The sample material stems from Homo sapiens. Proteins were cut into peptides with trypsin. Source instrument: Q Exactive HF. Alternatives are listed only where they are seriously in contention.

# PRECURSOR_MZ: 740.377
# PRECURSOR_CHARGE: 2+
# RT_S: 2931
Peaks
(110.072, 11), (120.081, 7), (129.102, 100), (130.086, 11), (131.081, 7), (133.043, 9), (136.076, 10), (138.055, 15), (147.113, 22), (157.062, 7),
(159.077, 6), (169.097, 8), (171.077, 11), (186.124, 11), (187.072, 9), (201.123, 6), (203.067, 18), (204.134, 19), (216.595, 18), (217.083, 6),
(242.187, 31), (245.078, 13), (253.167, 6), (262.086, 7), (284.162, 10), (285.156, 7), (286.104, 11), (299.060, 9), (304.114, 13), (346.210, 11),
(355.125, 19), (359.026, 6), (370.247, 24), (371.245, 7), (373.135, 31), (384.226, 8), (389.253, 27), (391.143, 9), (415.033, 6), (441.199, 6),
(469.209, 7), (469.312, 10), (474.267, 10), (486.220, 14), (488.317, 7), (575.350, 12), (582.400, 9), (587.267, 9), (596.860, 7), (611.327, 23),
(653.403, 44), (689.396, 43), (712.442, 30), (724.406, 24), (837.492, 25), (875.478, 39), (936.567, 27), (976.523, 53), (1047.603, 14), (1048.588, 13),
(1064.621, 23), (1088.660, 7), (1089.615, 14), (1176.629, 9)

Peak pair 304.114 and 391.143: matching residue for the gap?
The gap comes to 87.029. The residue that fits is serine (S), residue mass 87.032.

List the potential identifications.
SDTSLTWNSVK[+57.0215]GK
Conf.: 0.90
Runners-up: none in contention

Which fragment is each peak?
y1: 147.113
y2: 204.134
y3: 389.253
y4: 488.317
y5: 575.350
y6: 689.396
y7: 875.478
y8: 976.523
y9: 1089.615
y10: 1176.629
b2: 203.067
b3: 304.114
b4: 391.143
y1-H2O: 129.102
y1-NH3: 130.086
y2-H2O: 186.124
b3-H2O: 286.104
b4-H2O: 373.135
b5-H2O: 486.220
b6-H2O: 587.267

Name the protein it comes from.
Lactotransferrin (LTF, P02788), residues 463 to 475.

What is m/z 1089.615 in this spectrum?
That peak, m/z 1089.615, is y9: the last 9 residues (LTWNSVKGK), charge 1+.

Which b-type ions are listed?
b2, b3 and b4.

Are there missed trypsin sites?
No missed cleavages.